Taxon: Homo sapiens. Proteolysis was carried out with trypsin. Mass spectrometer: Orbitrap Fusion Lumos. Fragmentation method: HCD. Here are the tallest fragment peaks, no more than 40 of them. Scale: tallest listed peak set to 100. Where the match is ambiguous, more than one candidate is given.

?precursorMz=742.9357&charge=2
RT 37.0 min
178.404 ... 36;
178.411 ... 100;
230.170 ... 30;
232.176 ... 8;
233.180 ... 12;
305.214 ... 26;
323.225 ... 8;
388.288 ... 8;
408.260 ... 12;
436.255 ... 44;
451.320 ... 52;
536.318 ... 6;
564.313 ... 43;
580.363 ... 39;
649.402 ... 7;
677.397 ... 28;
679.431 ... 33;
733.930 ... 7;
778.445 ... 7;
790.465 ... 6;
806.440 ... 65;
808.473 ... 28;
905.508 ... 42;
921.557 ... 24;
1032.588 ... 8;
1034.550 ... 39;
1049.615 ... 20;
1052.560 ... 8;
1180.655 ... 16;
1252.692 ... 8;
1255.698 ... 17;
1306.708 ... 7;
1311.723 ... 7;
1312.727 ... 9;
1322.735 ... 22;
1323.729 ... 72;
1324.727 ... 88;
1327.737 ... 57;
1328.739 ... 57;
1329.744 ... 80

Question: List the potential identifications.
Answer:
* [TMTpro]-MQLEVEK[TMTpro] - very high

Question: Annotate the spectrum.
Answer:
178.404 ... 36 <?>;
178.411 ... 100 <?>;
230.170 ... 30 <?>;
232.176 ... 8 <?>;
233.180 ... 12 <?>;
305.214 ... 26 <intact tag>;
323.225 ... 8 <?>;
388.288 ... 8 <?>;
408.260 ... 12 <a(1)>;
436.255 ... 44 <b(1)>;
451.320 ... 52 <y(1)>;
536.318 ... 6 <a(2)>;
564.313 ... 43 <b(2)>;
580.363 ... 39 <y(2)>;
649.402 ... 7 <a(3)>;
677.397 ... 28 <b(3)>;
679.431 ... 33 <y(3)>;
733.930 ... 7 <prec-H2O 2+>;
778.445 ... 7 <a(4)>;
790.465 ... 6 <y(4)-H2O>;
806.440 ... 65 <b(4)>;
808.473 ... 28 <y(4)>;
905.508 ... 42 <b(5)>;
921.557 ... 24 <y(5)>;
1032.588 ... 8 <y(6)-NH3>;
1034.550 ... 39 <b(6)>;
1049.615 ... 20 <y(6)>;
1052.560 ... 8 <?>;
1180.655 ... 16 <?>;
1252.692 ... 8 <?>;
1255.698 ... 17 <?>;
1306.708 ... 7 <?>;
1311.723 ... 7 <?>;
1312.727 ... 9 <?>;
1322.735 ... 22 <?>;
1323.729 ... 72 <?>;
1324.727 ... 88 <?>;
1327.737 ... 57 <?>;
1328.739 ... 57 <?>;
1329.744 ... 80 <?>

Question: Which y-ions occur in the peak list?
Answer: y1, y2, y3, y4, y5 and y6.